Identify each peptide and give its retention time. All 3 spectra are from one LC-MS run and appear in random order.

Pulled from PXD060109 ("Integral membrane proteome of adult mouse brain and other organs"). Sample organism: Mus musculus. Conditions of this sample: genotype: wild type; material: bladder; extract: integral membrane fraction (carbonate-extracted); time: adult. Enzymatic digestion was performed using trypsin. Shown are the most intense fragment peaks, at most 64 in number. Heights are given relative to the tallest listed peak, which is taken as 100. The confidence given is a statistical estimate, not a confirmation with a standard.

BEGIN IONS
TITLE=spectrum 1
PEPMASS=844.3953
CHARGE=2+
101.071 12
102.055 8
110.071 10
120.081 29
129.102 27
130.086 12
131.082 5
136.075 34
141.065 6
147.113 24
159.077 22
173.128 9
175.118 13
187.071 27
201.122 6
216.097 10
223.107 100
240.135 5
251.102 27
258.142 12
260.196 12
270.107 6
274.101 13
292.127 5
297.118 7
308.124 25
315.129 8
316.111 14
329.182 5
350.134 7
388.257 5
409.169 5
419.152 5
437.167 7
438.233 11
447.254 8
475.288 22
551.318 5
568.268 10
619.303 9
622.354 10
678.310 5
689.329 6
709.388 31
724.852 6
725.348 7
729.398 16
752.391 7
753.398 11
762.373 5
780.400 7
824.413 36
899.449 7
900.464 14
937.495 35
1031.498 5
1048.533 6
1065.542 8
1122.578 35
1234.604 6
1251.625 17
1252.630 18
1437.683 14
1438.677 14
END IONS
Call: SYGEEGQLN(deam)SFSQLK
Probability correct: 0.99
Peak annotations: 147.11 (y1), 260.20 (y2), 388.26 (y3), 475.29 (y4), 622.35 (y5), 709.39 (y6), 824.41 (y7), 937.50 (y8), 1122.58 (y10), 1251.63 (y11), 1437.68 (y13), 251.10 (b2), 308.12 (b3), 437.17 (b4), 129.10 (y1-H2O), 130.09 (y1-NH3), 1048.53 (y9-NH3), 1234.60 (y11-NH3), 419.15 (b4-H2O), 223.11 (a2), 409.17 (a4), 159.08 (internal GE-CO), 187.07 (internal GE), 216.10 (internal SQ), 297.12 (internal EGQ-H2O), 315.13 (internal EGQ), 316.11 (internal GEE), 329.18 (internal SQL), 350.13 (internal YGE), 101.07 (imm(Q)), 102.06 (imm(E)), 120.08 (imm(F)), 136.08 (imm(Y)), 1252.63 (y11 13C), 1438.68 (y13 13C)
Recorded at 91.8 min

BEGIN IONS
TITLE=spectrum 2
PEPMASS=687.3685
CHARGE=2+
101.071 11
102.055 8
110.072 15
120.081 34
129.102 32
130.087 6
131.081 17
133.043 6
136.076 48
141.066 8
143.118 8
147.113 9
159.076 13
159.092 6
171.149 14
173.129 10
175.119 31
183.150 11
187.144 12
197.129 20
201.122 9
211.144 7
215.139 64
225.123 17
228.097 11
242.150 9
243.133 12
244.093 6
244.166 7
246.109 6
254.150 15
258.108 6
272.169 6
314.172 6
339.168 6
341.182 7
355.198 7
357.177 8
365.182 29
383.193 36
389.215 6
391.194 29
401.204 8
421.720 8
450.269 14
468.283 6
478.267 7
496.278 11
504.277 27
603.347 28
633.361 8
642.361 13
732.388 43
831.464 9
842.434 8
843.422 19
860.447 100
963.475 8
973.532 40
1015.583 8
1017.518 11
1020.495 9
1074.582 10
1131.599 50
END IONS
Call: ELGTIQQ(deam)VISER
Probability correct: 0.99
Peak annotations: 175.12 (y1), 391.19 (y3), 504.28 (y4), 603.35 (y5), 732.39 (y6), 860.45 (y7), 973.53 (y8), 1074.58 (y9), 1131.60 (y10), 243.13 (b2), 401.20 (b4), 842.43 (y7-H2O), 843.42 (y7-NH3), 421.72 (y7-H2O++), 478.27 (y8-H2O++), 225.12 (b2-H2O), 383.19 (b4-H2O), 496.28 (b5-H2O), 102.06 (a1), 215.14 (a2), 131.08 (internal GT-CO), 141.07 (internal GT-H2O), 159.08 (internal GT), 173.13 (internal IS-CO), 201.12 (internal IS), 242.15 (internal IQ), 258.11 (internal QQ(deam)), 357.18 (internal QQ(deam)V), 101.07 (imm(Q))
Recorded at 98.7 min

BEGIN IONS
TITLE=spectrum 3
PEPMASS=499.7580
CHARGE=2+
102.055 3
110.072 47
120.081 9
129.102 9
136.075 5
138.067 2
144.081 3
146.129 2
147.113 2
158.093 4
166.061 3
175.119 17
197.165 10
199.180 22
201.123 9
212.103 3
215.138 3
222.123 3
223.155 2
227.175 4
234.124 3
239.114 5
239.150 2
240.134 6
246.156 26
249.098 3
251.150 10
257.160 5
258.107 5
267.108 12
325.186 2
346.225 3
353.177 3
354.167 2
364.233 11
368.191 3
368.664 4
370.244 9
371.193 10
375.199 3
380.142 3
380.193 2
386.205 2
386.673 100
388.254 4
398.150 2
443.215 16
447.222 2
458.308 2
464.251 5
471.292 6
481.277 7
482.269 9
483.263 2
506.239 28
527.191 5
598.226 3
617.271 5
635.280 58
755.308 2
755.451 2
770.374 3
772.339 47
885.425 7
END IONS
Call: ILHEMEAR
Probability correct: 0.99
Peak annotations: 175.12 (y1), 246.16 (y2), 375.20 (y3), 506.24 (y4), 635.28 (y5), 772.34 (y6), 386.67 (y6++), 885.43 (y7), 443.22 (y7++), 227.18 (b2), 364.23 (b3), 158.09 (y1-NH3), 617.27 (y5-H2O), 755.31 (y6-NH3), 346.23 (b3-H2O), 199.18 (a2), 223.16 (internal LH-CO), 239.11 (internal HE-CO), 249.10 (internal HE-H2O), 251.15 (internal LH), 267.11 (internal HE), 380.19 (internal LHE), 398.15 (internal HEM), 527.19 (internal HEME), 102.06 (imm(E)), 110.07 (imm(H))
Recorded at 111.6 min